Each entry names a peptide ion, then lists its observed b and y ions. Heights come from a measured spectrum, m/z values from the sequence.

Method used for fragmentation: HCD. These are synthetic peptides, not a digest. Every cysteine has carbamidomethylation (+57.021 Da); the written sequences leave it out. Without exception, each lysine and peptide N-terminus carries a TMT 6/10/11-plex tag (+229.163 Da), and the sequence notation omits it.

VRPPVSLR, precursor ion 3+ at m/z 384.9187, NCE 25
175.119  72 "y1" / 188.121  2 "y3^2+" / 243.174  79 "b2^2+" / 286.182  13 "y5^2+" / 288.203  13 "y2" / 291.700  5 "b3^2+" / 329.239  16 "b1" / 334.708  88 "y6^2+" / 375.235  100 "y3" / 389.760  12 "b5^2+"
412.759  5 "y7^2+" / 433.276  56 "b6^2+" / 474.303  33 "y4" / 485.340  24 "b2" / 489.819  75 "b7^2+" / 571.356  57 "y5" / 668.409  62 "y6" / 865.546  6 "b6"

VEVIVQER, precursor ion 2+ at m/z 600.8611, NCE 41
175.119  88 "y1" / 304.162  13 "y2" / 329.239  25 "b1" / 372.224  4 "y6^2+" / 432.220  8 "y3" / 458.281  72 "b2" / 531.289  11 "y4" / 557.350  100 "b3" / 644.373  10 "y5" / 670.434  75 "b4"
743.441  20 "y6" / 769.502  20 "b5" / 872.484  21 "y7" / 897.561  4 "b6"

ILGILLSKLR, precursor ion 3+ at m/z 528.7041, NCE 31
175.119  66 "y1" / 288.203  6 "y2" / 343.254  41 "b1" / 366.750  9 "y4^2+" / 423.292  12 "y5^2+" / 456.338  12 "b2" / 479.834  12 "y6^2+" / 513.360  34 "b3" / 536.376  6 "y7^2+" / 564.887  34 "y8^2+"
621.429  91 "y9^2+" / 626.444  84 "b4" / 648.955  66 "b8^2+" / 705.497  100 "b9^2+" / 732.493  19 "y4" / 739.528  66 "b5" / 845.577  16 "y5" / 852.612  9 "b6" / 958.661  9 "y6" / 1128.767  6 "y8"

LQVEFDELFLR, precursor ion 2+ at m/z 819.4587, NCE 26
175.119  34 "y1" / 288.203  3 "y2" / 343.254  46 "b1" / 435.271  4 "y3" / 471.313  25 "b2" / 548.355  34 "y4" / 570.381  17 "b3" / 677.398  100 "y5" / 699.424  23 "b4" / 792.425  5 "y6"
846.492  8 "b5" / 939.493  18 "y7" / 961.519  90 "b6" / 1068.536  17 "y8" / 1090.562  38 "b7" / 1167.604  18 "y9" / 1203.646  21 "b8" / 1295.663  34 "y10" / 1350.714  16 "b9" / 1463.798  15 "b10"

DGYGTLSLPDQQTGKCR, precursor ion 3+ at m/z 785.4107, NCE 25
345.197  7 "b1" / 553.801  100 "y7^2+" / 565.282  4 "b3" / 659.840  18 "y9^2+" / 716.382  4 "y10^2+" / 723.351  4 "b5" / 749.429  36 "y4" / 759.898  7 "y11^2+" / 816.440  4 "y12^2+" / 836.435  4 "b6"
895.475  7 "y14^2+" / 923.467  7 "b7" / 977.007  4 "y15^2+" / 1005.517  11 "y16^2+" / 1036.551  14 "b8" / 1090.557  7 "b16^2+" / 1248.631  36 "b10" / 1318.673  11 "y9"

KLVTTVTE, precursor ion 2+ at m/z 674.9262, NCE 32
148.060  6 "y1" / 249.108  30 "y2" / 348.177  3 "y3" / 450.818  24 "b4^2+" / 501.342  93 "b5^2+" / 550.272  1 "y5" / 550.876  100 "b6^2+" / 587.428  10 "b1" / 601.400  60 "b7^2+" / 700.512  4 "b2"
799.581  9 "b3" / 900.628  5 "b4" / 1001.676  7 "b5" / 1100.744  6 "b6"

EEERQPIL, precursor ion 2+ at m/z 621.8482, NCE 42
132.102  6 "y1" / 245.186  9 "y2" / 342.239  16 "y3" / 359.213  41 "b1" / 387.203  100 "b4^2+" / 451.232  26 "b5^2+" / 488.255  47 "b2" / 499.759  18 "b6^2+" / 556.301  8 "b7^2+" / 617.298  52 "b3"
626.398  22 "y5" / 755.441  25 "y6" / 773.399  31 "b4"

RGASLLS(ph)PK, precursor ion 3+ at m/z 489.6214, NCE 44
193.639  7 "b1^2+" / 222.150  7 "b2^2+" / 237.168  27 "y2^2+" / 257.669  6 "b3^2+" / 301.185  57 "b4^2+" / 357.727  34 "b5^2+" / 376.276  100 "y1" / 386.271  15 "b1" / 414.269  15 "b6^2+" / 443.293  4 "b2"
473.328  95 "y2" / 514.330  5 "b3" / 601.362  24 "b4" / 714.446  26 "b5" / 827.530  5 "b6"

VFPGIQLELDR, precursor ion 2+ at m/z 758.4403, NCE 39
175.119  75 "y1" / 290.146  6 "y2" / 329.239  100 "b1" / 403.230  22 "y3" / 476.307  66 "b2" / 520.790  10 "y9^2+" / 532.273  6 "y4" / 573.360  1 "b3" / 594.325  2 "y10^2+" / 630.381  27 "b4"
645.357  8 "y5" / 743.465  26 "b5" / 773.415  7 "y6" / 871.524  23 "b6" / 886.499  4 "y7" / 943.521  14 "y8" / 984.608  6 "b7" / 1040.573  75 "y9" / 1113.651  10 "b8" / 1187.642  47 "y10"
1226.735  2 "b9" / 1341.762  11 "b10"

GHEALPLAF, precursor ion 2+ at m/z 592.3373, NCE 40
166.086  23 "y1" / 237.123  12 "y2" / 287.192  4 "b1" / 312.669  100 "b4^2+" / 350.207  1 "y3" / 369.211  28 "b5^2+" / 417.737  13 "b6^2+" / 424.251  20 "b2" / 447.260  3 "y4" / 553.293  42 "b3"
624.330  88 "b4" / 737.414  59 "b5"

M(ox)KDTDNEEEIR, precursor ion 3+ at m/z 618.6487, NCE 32
175.119  25 "y1" / 288.203  100 "y2" / 425.249  25 "b3^2+" / 533.286  25 "b5^2+" / 546.288  12 "y4" / 654.829  12 "b7^2+" / 719.350  25 "b8^2+" / 783.872  88 "b9^2+" / 789.374  25 "y6" / 1005.448  25 "y8"

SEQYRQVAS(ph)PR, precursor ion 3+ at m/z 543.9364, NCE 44
175.119  67 "y1" / 272.172  100 "y2" / 317.202  9 "b1" / 446.245  24 "b2" / 447.238  34 "b5^2+" / 560.801  21 "b7^2+" / 574.303  36 "b3" / 596.320  7 "b8^2+" / 737.367  11 "b4"

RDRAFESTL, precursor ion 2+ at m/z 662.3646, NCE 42
132.102  35 "y1" / 233.150  63 "y2" / 364.722  13 "b4^2+" / 386.271  53 "b1" / 438.256  18 "b5^2+" / 501.298  72 "b2" / 502.777  97 "b6^2+" / 546.293  40 "b7^2+" / 596.817  100 "b8^2+" / 823.431  76 "y7"
938.458  35 "y8"